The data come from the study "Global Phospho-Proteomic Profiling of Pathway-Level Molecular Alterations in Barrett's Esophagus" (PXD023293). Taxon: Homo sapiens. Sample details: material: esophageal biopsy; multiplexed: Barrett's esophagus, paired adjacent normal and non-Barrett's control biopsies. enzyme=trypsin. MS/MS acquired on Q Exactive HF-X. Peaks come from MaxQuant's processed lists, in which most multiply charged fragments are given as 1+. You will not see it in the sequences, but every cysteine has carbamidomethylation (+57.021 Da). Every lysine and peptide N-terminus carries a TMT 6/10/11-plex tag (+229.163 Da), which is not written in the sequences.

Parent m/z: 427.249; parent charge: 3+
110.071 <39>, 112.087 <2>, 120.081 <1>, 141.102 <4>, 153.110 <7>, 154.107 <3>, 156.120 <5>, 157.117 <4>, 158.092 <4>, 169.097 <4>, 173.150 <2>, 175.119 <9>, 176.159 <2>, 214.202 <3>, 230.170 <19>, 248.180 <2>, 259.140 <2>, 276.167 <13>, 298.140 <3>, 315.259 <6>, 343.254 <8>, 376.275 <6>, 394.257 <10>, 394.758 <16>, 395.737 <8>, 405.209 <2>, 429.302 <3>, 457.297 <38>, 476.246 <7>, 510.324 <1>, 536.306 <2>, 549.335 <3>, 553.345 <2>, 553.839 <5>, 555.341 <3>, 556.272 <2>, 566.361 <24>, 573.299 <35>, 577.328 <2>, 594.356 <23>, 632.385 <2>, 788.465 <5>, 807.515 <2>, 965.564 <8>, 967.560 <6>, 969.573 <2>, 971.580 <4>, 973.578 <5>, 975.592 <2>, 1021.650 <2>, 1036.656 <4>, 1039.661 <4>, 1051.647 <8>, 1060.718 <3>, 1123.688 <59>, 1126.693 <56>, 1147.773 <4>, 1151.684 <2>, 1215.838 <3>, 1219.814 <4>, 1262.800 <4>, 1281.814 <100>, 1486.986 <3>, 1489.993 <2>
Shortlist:
  INHLPAETR	very strong, 99%
Mods: only the fixed ones; Calculated mass: 1278.7247 Da; Backbone bonds with an ion: 8 of 8; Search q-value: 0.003; Taxon: Homo sapiens; Measured neutral mass: 1278.725 Da; Order not fixed by the main ion series: none
Interpreted peaks: {"175.12": "y1", "276.17": "y2", "405.21": "y3", "476.25": "y4", "573.30": "y5", "343.25": "b1", "457.30": "b2", "594.36": "b3", "158.09": "y1-17", "259.14": "y2-17", "556.27": "y5-17", "577.33": "b3-17", "315.26": "a1", "429.30": "a2", "566.36": "a3", "298.14": "internal-PAE", "110.07": "imm(H)", "112.09": "imm(R-17)", "230.17": "tag ion"}